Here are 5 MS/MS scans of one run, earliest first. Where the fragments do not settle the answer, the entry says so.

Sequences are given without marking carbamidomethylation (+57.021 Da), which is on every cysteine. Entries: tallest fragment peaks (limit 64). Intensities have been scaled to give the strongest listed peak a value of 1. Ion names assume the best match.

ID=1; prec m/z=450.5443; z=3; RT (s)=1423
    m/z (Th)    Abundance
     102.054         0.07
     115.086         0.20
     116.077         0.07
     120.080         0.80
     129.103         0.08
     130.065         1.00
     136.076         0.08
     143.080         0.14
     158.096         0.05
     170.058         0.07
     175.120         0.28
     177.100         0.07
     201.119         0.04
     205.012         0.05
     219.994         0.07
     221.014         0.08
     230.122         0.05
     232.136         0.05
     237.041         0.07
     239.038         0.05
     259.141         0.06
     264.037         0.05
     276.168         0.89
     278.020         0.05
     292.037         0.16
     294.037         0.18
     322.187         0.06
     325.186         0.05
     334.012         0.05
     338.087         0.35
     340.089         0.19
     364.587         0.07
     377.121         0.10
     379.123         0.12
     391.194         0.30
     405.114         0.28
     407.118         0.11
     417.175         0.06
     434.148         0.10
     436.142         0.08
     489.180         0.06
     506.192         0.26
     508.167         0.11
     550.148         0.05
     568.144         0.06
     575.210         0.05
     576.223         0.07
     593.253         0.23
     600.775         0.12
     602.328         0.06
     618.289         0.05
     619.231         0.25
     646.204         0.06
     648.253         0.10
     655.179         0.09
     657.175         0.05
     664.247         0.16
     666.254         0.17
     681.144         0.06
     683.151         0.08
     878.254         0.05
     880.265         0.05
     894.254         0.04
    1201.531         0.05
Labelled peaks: none made
Candidate sequences: none found

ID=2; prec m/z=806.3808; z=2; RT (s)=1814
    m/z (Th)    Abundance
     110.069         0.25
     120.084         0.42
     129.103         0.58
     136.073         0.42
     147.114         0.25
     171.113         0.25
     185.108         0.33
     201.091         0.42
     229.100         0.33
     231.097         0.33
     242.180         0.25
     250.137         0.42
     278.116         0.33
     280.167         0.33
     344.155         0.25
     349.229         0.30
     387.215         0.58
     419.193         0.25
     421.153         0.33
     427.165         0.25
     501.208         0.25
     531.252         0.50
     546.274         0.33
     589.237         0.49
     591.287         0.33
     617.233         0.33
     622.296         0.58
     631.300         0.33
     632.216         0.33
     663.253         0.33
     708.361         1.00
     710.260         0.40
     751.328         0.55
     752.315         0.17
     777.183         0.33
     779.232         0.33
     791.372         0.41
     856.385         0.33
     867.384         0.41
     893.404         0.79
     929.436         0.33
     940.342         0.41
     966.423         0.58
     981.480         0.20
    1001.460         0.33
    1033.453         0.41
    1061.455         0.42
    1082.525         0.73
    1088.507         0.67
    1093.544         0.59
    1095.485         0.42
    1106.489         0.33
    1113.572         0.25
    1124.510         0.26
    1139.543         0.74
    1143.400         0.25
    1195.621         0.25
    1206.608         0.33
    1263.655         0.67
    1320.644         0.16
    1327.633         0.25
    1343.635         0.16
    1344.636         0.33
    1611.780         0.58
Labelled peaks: none made
Candidate sequences: not identified

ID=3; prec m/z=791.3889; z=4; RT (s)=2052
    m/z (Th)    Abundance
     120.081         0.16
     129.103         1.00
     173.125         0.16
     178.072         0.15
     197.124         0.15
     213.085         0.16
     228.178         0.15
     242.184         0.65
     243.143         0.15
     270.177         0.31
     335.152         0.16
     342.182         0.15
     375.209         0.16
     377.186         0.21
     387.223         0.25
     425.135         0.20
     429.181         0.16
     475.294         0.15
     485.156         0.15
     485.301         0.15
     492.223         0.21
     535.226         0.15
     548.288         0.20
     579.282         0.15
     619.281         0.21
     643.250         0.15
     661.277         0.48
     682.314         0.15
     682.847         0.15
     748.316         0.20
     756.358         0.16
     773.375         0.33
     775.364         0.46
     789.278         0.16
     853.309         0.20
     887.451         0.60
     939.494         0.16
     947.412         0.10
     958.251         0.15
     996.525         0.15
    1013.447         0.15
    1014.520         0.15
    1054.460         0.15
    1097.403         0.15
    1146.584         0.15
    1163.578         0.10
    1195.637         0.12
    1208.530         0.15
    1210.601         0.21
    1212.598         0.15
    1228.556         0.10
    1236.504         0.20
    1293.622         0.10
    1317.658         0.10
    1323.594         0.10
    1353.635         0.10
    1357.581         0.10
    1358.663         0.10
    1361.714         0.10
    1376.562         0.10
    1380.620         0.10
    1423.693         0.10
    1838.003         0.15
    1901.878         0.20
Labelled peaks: none made
Candidate sequences: unidentified

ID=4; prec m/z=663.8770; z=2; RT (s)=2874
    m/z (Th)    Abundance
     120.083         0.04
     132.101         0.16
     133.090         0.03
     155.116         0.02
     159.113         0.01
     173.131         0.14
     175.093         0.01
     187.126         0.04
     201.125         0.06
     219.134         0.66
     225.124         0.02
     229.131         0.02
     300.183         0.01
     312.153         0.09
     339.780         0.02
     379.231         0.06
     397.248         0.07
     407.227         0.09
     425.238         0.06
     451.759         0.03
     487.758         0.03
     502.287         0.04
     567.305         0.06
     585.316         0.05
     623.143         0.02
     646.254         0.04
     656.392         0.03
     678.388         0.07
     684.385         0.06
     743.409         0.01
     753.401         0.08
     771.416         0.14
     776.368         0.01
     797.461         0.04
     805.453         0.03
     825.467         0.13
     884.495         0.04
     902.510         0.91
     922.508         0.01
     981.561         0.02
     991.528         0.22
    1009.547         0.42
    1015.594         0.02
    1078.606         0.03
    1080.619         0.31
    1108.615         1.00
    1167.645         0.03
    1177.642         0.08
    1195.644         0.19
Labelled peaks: none made
Candidate sequences: no confident match

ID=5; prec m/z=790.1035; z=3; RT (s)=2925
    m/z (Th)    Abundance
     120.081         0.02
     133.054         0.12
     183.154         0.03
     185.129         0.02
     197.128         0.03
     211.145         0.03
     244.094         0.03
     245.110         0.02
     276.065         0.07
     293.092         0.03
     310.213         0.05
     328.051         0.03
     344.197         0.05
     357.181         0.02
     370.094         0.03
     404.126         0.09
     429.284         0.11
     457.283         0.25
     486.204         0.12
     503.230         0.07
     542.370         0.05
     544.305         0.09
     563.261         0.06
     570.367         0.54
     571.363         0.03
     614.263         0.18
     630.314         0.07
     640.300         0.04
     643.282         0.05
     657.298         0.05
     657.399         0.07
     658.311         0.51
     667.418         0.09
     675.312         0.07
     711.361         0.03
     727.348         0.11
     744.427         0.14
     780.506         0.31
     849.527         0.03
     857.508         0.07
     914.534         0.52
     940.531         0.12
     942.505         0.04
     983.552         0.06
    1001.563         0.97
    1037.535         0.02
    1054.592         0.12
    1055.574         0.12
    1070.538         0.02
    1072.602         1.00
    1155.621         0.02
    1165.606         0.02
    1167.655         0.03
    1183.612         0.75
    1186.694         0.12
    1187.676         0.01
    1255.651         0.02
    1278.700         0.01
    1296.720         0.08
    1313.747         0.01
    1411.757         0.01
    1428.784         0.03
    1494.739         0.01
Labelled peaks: none made
Candidate sequences: unassigned

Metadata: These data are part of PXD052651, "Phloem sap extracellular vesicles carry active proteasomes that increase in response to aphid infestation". The sample material stems from Cucumis melo var. momordica. The study characterises the proteome of extracellular vesicles isolated from melon phloem sap and asks how it changes in response to aphid infestation. Vesicle samples from aphid-infested and non-infested plants were analysed; each run holds two pooled samples, with two runs per condition. Recorded for this sample: material: phloem sap extracellular vesicles. Cleavage enzyme: trypsin. Acquisition instrument: TripleTOF 5600.